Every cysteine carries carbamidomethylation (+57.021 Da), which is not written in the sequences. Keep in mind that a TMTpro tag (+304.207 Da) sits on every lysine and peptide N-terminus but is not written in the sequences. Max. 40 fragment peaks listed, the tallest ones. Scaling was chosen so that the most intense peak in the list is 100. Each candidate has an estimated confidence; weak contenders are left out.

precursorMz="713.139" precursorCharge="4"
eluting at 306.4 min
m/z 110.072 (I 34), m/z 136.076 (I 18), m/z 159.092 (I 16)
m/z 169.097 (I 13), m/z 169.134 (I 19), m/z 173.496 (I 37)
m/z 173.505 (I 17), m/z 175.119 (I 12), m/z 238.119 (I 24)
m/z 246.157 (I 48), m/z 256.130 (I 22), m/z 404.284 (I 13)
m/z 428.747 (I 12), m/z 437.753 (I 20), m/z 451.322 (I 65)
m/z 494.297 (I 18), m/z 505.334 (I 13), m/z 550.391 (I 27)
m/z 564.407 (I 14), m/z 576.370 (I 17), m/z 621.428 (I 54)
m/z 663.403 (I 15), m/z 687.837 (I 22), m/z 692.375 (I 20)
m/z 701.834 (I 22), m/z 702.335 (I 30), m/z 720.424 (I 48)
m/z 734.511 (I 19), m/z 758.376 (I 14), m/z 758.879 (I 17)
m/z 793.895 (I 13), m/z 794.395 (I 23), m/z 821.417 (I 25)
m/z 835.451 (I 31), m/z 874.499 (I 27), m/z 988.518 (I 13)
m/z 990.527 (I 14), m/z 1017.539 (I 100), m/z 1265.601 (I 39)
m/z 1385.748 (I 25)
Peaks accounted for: 1017.539 = y9; 246.157 = y2; 720.424 = b5; 874.499 = b7; 821.417 = y7; 1385.748 = y13; 238.119 = internal-PAS-H2O; 256.130 = internal-PAS; 692.375 = y6; 136.076 = imm. Y; 576.370 = b3; 663.403 = b4; 505.334 = b2; 404.284 = b1; 175.119 = y1
Top hit: VTASGPGLSAYGVPASLPVEFAIDAR - 90%
Chemical formula: C123[13C]7H206N30[15N]2O39
Theoretical neutral mass: 2848.5295 Da
Bonds covered: 12 of 25
Protein match: Filamin-B (Flnb, Q80X90)
Organism: Mus musculus
Stretches of unproven order: P6-G7, L8-V13, P14-L17, P18-V19, F21-D24

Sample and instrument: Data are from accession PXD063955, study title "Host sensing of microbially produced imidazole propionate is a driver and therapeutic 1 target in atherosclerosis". Sampled organism(s): Mus musculus. Protease used: trypsin. Mass spectrometer Orbitrap Fusion, fragmentation HCD.